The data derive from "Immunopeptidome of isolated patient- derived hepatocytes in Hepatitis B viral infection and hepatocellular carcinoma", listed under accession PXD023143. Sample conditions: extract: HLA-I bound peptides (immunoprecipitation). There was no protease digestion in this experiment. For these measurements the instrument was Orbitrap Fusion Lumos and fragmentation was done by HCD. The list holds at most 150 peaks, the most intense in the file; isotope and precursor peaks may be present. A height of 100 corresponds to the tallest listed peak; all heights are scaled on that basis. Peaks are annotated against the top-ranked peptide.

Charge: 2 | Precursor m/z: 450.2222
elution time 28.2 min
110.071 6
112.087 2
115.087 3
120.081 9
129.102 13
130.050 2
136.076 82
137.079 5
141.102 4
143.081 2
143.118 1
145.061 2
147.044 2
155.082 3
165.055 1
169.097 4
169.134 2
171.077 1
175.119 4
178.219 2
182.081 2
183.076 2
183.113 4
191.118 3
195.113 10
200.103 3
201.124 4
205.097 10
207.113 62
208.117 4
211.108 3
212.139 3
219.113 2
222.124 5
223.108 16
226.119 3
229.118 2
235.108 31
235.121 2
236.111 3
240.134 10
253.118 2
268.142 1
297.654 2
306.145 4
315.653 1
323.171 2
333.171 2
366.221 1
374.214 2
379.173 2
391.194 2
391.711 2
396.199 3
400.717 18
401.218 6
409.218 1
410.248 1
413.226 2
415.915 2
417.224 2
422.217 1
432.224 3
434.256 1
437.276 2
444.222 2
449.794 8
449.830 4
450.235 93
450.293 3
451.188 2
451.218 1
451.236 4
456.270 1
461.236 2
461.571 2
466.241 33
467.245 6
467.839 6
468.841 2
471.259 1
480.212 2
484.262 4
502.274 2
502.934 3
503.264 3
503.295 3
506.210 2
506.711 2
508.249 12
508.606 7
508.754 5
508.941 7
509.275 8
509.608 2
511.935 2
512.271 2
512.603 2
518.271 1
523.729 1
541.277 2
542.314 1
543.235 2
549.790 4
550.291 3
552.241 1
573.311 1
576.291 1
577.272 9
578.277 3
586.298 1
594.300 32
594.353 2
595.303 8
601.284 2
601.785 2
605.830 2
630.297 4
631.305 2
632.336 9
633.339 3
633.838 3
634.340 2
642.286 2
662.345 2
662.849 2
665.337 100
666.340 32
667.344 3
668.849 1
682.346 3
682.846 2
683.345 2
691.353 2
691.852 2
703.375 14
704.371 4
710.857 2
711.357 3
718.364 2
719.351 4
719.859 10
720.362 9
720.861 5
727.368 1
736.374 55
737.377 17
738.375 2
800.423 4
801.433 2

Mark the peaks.
ion	m/z
R-NH3 immonium	112.087
internal AA-CO	115.087
Y immonium	136.076
Y immonium M+1	137.079
internal AA	143.081
y1	182.081
internal AQ	200.103
a2	207.113
a2 M+1	208.117
b2	235.108
b2 M+1	236.111
y2	253.118
y5^2	297.654
b3	306.145
b6-NH3^2	315.653
y6^2	333.171
y3	409.218
internal AQGR	413.226
y4	466.241
y4 M+1	467.245
y5-NH3	577.272
y5-NH3 M+1	578.277
y5	594.300
y5 M+1	595.303
b6-NH3	630.297
b6-NH3 M+1	631.305
y6	665.337
y6 M+1	666.340
y6 M+2	667.344
b7	718.364
y7-NH3	719.351
y7	736.374
y7 M+1	737.377
y7 M+2	738.375

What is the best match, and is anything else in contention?
YAAQGRAY
How sure: very strong

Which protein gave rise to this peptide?
Tetratricopeptide repeat protein 28 (TTC28, Q96AY4), residues 510 to 517.